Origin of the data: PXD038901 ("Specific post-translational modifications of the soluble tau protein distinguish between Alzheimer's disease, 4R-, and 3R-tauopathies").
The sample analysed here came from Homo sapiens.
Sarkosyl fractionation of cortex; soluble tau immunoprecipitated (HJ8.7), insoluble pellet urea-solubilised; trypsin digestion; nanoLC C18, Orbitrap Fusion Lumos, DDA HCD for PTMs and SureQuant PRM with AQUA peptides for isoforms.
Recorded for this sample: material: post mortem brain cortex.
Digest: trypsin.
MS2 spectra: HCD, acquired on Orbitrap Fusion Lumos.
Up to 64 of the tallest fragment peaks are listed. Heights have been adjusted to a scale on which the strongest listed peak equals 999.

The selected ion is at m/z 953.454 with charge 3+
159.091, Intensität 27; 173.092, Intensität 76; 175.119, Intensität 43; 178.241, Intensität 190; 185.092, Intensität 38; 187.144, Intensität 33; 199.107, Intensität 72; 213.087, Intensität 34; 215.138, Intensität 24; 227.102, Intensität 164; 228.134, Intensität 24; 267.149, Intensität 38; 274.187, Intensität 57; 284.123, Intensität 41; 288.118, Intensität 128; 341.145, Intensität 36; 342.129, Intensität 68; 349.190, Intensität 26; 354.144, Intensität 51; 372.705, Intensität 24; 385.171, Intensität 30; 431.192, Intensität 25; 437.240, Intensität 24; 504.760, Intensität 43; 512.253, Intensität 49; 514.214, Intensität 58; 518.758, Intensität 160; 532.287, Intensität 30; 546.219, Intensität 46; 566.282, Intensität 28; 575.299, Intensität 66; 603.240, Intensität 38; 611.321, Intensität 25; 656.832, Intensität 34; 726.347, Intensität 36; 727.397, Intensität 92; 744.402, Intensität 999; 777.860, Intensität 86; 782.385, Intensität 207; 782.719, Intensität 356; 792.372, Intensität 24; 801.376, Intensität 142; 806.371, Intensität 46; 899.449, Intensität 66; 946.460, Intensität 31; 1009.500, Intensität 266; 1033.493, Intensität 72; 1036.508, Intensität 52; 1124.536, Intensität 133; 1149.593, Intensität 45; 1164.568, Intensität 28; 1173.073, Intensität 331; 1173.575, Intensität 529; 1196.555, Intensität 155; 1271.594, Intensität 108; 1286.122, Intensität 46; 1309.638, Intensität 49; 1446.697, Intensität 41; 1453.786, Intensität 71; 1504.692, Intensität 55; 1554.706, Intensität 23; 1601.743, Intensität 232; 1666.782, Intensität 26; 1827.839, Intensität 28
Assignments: [(175.12, "y1 +R"), (274.19, "y2 +V"), (744.40, "y6"), (372.71, "y6++"), (946.46, "y8 +SD"), (1033.49, "y9 +S"), (1196.56, "y10 +Y"), (1309.64, "y11 +I"), (1446.70, "y12 +H"), (1666.78, "y14 +GY"), (1173.07, "y20++"), (1286.12, "y22++ +PE"), (173.09, "b2 +TA"), (288.12, "b3 +D"), (385.17, "b4 +P"), (514.21, "b5 +E"), (532.29, "y4-H2O"), (1164.57, "y20-NH3++"), (284.12, "ADP internal"), (342.13, "DPE internal"), (437.24, "EPPL internal"), (566.28, "PPLEE internal"), (1173.58, "y20++ 13C")]
Potential peptides:
- TADPEPPLEELGYHIYSSDPPFEVR (0.99)
Modifications: none
Explained intensity: 47%
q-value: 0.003
Protein's organism: Homo sapiens
Neutral mass: 2857.340 Da
Stretches of unproven order: T1-A2, P6-L11, G12-Y13, S18-D19, P20-E23